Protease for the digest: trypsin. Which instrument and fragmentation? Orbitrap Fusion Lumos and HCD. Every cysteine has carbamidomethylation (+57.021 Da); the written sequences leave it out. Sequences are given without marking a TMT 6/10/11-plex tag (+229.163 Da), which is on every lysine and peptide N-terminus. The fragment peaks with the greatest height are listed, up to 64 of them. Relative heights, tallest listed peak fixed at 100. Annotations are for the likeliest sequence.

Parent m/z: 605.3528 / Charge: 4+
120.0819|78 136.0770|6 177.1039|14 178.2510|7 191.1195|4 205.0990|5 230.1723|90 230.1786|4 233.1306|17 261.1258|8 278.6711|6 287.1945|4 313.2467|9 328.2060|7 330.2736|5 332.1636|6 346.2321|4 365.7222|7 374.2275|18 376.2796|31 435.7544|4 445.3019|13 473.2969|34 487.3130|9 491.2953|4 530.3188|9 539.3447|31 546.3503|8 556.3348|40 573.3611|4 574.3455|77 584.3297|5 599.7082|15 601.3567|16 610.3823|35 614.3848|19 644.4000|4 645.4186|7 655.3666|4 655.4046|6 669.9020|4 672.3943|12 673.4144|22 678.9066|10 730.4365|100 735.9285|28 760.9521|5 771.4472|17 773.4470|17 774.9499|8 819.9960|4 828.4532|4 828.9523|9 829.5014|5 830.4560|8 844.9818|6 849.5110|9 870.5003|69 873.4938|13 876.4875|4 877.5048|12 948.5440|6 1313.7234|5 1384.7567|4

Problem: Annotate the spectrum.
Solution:
120.0819	imm. F
136.0770	imm. Y
177.1039	int(GF-CO)
205.0990	int(GF)
230.1723	whole tag
233.1306	int(PY-CO)
261.1258	int(PY)
287.1945	b1
332.1636	int(PYA)
346.2321	a2
374.2275	b2
376.2796	y1
435.7544	y5 2+
445.3019	a3
473.2969	b3
487.3130	int(EK)
539.3447	y2
546.3503	a4
556.3348	b4-H2O
574.3455	b4
601.3567	int(NEK)
610.3823	y3
614.3848	y6 2+
645.4186	a5
655.4046	b5-H2O
669.9020	y7-H2O 2+
672.3943	int(ANEK)
673.4144	b5
678.9066	y7 2+
730.4365	b6
735.9285	y8 2+
771.4472	y9 2+
773.4470	y4
774.9499	b11 2+
844.9818	y10 2+
849.5110	a7
870.5003	y5
873.4938	y11 2+
877.5048	b7
948.5440	b8

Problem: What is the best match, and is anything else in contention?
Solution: GSVTVGFANEKPYAYK (confidence 99%)